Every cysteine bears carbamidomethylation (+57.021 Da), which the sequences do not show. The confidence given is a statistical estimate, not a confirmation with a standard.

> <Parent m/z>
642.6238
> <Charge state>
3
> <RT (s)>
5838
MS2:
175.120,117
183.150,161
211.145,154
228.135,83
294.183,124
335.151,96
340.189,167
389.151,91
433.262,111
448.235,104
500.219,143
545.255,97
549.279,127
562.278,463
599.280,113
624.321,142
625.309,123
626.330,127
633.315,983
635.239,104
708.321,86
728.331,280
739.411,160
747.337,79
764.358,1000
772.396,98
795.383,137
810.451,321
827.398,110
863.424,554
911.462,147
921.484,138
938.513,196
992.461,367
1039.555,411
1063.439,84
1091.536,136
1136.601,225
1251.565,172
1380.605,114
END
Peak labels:
y1 175.120
y2 335.151
y3 448.235
y4 562.278
y5 633.315
y6 764.358
y7 863.424
y8 992.461
y9 1091.536
y10 1251.565
y11 1380.605
b9 1063.439
y4-NH3 545.255
internal PL-CO 183.150
internal PL 211.145
internal NI 228.135
internal PLE 340.189
internal ECV 389.151
internal PLEC 500.219
internal PLECVE 728.331
Candidate: GDYPLECVEVMANICR
Assignment confidence: firm, 99%
Runners-up: none
Modified residues: only the fixed ones
Calculated mass: 1924.8481 Da
Mass error: +0.7 ppm
Order taken from the database: G1-L5

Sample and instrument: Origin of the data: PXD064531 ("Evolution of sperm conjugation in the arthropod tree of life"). Experimental condition: organism: Cuerna striata; material: spermatostyles (pooled from several males); extract: SDS-PAGE gel slice, in-gel tryptic digest; fraction: gel slice 3. Protease: trypsin. Data were collected on Orbitrap Fusion Lumos.